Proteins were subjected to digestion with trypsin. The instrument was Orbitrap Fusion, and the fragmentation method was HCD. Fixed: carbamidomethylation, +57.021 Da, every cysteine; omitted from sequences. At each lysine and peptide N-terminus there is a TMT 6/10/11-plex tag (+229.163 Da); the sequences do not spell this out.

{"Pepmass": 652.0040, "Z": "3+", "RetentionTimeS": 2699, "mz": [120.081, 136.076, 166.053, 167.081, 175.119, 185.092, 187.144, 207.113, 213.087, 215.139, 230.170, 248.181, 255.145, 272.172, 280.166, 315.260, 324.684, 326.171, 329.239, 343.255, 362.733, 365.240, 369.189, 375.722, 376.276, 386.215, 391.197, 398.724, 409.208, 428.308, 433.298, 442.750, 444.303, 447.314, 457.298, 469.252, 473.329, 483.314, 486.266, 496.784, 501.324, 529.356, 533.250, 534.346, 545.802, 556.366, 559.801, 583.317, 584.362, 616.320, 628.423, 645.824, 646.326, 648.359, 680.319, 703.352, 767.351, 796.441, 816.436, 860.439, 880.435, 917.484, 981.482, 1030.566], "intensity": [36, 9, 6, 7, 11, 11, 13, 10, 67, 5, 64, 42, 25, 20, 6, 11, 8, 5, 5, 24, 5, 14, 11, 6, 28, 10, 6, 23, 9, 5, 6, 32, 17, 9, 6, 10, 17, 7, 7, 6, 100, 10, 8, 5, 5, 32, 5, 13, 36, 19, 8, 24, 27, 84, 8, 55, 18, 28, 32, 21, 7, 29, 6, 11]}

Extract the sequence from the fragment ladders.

Precursor (3+) at m/z 652.0040: neutral mass 1952.990 Da.

y ions read from the C-terminal end; the starting point is water plus a proton (19.018):
y1 175.119: +156.101 = R
y2 272.172: +97.053 = P
y3 386.215: +114.043 = N
y4 533.250: +147.035 = M(+15.99)
y5 680.319: +147.069 = F
y6 767.351: +87.032 = S
y7 880.435: +113.084 = L/I
y8 981.482: +101.047 = T
The gap from the last y ion to the whole peptide (MH+) is 972.52, which corresponds to an unresolved gap

Reading from the N-terminal end, the b series starts at a proton (1.007):
b1 343.255: +342.248 = L/I with the terminal +229.16
b2 444.303: +101.048 = T
b3 501.324: +57.021 = G
b4 648.359: +147.035 = M(+15.99)
b6 860.439: +212.080 = tentatively D + P, order unknown

The complement of y 981.482 lies 113.08 from b 860.439: L/I

From these steps alone: LTGM[+15.9949]<gap 212.080>LTLSFM[+15.9949]NPR. Read L as L or I.

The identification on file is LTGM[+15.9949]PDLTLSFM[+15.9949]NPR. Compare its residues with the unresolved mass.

212.080 = PD (calculated 212.080)
The peptide's calculated mass is 1952.990 Da.

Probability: 0.99
Labelled peaks: 175.119 = y1; 272.172 = y2; 386.215 = y3; 533.250 = y4; 680.319 = y5; 767.351 = y6; 880.435 = y7; 981.482 = y8; 343.255 = b1; 444.303 = b2; 501.324 = b3; 648.359 = b4; 860.439 = b6; 255.145 = y2-NH3; 369.189 = y3-NH3; 469.252 = y4-CH4SO; 616.320 = y5-CH4SO; 703.352 = y6-CH4SO; 816.436 = y7-CH4SO; 917.484 = y8-CH4SO; 1030.566 = y9-CH4SO; 483.314 = b3-H2O; 584.362 = b4-CH4SO; 796.441 = b6-CH4SO; 315.260 = a1; 473.329 = a3; 646.326 = p-NH3³⁺; 326.171 = int(PDL); 120.081 = F immonium; 230.170 = intact tag